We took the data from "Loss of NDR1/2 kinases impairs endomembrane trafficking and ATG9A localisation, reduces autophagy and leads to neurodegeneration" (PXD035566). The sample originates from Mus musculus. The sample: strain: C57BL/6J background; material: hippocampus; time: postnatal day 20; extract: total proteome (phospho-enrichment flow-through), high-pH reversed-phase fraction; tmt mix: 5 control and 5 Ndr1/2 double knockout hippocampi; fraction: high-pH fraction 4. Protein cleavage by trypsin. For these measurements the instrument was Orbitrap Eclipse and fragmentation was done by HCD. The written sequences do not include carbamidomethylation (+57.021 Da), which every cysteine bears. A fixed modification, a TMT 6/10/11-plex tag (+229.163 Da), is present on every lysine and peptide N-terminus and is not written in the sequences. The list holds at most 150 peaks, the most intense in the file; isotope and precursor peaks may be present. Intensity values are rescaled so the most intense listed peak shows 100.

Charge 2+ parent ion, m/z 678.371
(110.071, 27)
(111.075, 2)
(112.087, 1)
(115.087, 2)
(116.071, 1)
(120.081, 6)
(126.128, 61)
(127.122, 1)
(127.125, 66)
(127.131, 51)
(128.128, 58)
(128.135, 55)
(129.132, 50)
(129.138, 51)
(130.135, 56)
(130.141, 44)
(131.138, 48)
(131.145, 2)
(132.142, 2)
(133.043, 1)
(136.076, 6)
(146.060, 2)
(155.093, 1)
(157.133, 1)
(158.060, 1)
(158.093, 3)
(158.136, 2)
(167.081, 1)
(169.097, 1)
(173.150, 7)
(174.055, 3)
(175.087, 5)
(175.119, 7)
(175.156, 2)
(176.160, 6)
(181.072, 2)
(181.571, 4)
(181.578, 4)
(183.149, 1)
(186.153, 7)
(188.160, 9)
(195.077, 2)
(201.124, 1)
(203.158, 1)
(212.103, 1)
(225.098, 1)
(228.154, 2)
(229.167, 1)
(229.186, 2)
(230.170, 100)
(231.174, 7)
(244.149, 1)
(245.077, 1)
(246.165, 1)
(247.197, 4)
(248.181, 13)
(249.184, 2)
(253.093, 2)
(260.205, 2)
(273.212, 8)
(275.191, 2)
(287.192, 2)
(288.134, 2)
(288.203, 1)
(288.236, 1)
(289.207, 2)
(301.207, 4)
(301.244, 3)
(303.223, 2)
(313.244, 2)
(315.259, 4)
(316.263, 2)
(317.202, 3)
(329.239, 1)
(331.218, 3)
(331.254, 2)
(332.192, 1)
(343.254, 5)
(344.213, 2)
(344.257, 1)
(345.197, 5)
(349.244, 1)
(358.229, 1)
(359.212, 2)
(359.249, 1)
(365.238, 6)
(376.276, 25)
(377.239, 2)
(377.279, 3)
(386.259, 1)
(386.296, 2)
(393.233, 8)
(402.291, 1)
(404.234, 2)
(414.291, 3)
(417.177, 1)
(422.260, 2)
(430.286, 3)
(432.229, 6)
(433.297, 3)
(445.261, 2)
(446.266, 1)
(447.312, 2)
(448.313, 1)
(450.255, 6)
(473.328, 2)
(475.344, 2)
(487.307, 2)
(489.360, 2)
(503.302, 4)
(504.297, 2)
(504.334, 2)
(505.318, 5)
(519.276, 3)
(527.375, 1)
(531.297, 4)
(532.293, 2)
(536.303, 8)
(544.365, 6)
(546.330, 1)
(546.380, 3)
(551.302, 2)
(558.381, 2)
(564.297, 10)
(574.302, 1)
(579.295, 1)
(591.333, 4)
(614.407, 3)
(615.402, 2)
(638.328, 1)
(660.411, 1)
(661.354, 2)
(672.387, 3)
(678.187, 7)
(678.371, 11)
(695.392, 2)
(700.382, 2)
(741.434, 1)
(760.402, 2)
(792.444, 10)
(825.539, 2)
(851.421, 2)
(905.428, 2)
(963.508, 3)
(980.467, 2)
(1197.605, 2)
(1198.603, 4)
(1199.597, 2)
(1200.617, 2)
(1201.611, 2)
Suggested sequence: YGNPW[+3.9949]EK (probable, 90%)
Elemental formula: C57[13C]8H96N12[15N]2O17; Calculated monoisotopic mass: 1354.7287 Da; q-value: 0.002
Fragment annotation: [(376.276, "y1"), (505.318, "y2"), (695.392, "y3"), (792.444, "y4"), (963.508, "y6"), (393.233, "b1"), (450.255, "b2"), (564.297, "b3"), (661.354, "b4"), (851.421, "b5"), (980.467, "b6"), (359.249, "y1-17"), (487.307, "y2-18"), (365.238, "a1"), (422.260, "a2"), (536.303, "a3"), (678.371, "p^2"), (417.177, "int(PW[+3.9949]E)"), (136.076, "imm. Y"), (230.170, "tag ion"), (126.128, "reporter ion"), (127.122, "reporter ion"), (127.125, "reporter ion"), (127.131, "reporter ion"), (128.128, "reporter ion"), (128.135, "reporter ion"), (129.132, "reporter ion"), (129.138, "reporter ion"), (130.135, "reporter ion"), (130.141, "reporter ion"), (131.138, "reporter ion"), (131.145, "reporter ion"), (132.142, "reporter ion iso1"), (231.174, "tag ion iso1"), (377.279, "y1 iso1")]